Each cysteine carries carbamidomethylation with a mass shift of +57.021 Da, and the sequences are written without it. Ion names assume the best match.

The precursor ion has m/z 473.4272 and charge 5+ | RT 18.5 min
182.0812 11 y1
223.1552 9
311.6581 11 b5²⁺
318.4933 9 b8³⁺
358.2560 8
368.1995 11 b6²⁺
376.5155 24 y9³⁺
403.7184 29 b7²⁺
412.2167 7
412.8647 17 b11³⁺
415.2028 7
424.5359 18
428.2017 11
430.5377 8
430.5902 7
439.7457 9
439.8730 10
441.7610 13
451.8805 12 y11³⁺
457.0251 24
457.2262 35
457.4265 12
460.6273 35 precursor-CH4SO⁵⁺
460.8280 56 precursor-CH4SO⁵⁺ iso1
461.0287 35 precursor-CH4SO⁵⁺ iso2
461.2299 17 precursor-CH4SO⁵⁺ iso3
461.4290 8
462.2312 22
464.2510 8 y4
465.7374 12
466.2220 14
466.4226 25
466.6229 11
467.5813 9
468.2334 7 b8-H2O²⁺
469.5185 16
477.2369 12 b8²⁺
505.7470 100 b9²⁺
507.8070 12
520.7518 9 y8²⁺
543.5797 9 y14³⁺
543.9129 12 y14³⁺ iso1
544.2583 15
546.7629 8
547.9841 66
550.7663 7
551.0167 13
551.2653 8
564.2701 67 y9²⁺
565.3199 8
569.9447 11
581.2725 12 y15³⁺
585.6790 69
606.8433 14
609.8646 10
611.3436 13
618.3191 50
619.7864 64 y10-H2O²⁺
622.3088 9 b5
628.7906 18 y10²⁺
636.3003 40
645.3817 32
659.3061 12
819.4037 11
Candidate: HFVTHLAM(ox)GPESCKKCPKGY
Match confidence: 0.99
Also possible: none close
Modifications: oxidation on M8
Formula: C103H159N29O29S3
Precursor error: -1.0 ppm
Intensity explained: 46%
Bond coverage: 10 of 19
Residues whose order the peaks leave open: H1-H5, C13-C16, P17-G19

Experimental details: Sample origin: Chlamydomonas reinhardtii. Conditions of this sample: run type: fraction series; strain: UTEX 90; material: whole-cell native extract; treatment: DSSO crosslinking (0.5 mM, 1 hour); extract: size exclusion chromatography fraction of native extract; fraction: SEC fraction 15. enzyme=chymotrypsin. The fragmentation method was CID, and the measurements were made on Orbitrap Fusion Lumos.